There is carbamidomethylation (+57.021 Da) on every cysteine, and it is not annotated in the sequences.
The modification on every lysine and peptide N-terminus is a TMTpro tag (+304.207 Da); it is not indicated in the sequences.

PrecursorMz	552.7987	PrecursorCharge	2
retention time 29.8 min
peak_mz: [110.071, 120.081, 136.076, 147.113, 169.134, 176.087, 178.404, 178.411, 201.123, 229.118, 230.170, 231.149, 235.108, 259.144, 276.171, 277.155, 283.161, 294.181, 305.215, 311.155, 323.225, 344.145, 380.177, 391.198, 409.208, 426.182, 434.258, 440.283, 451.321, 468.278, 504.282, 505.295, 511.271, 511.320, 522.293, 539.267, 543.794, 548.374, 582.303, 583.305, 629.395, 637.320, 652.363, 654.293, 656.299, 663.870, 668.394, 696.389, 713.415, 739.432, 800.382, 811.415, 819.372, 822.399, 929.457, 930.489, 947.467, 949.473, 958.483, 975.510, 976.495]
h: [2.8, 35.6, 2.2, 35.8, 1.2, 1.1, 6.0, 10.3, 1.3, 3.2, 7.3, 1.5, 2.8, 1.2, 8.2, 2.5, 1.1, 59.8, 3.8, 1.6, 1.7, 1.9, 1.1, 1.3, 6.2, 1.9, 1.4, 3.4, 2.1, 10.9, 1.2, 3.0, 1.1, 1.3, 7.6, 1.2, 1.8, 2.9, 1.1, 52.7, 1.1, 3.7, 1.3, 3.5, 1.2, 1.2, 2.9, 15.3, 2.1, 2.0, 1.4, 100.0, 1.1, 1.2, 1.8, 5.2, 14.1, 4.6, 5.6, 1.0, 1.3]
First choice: YDLFVGS
Assignment confidence: 75%
Alternative assignments: none in contention
Assignments:
ion	m/z
imm F	120.081
imm Y	136.076
tag ion	305.215
y4-H2O	391.198
y4	409.208
a1	440.283
b1	468.278
y5-H2O	504.282
y5	522.293
parent-H2O²⁺	543.794
b2	583.305
y6	637.320
a3	668.394
b3	696.389

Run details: The sample was obtained from Homo sapiens. Sample conditions: strain: HCT116; material: cell lysate; extract: soluble fraction after 48-58 °C heat gradient; multiplexed treatments: water control, O-acetyl-ADP-ribose, ADP-ribose, nicotinamide, NAD, AMP (1 mM each). Peptides were produced with trypsin as the protease. Recorded with HCD fragmentation (instrument: Orbitrap Fusion Lumos).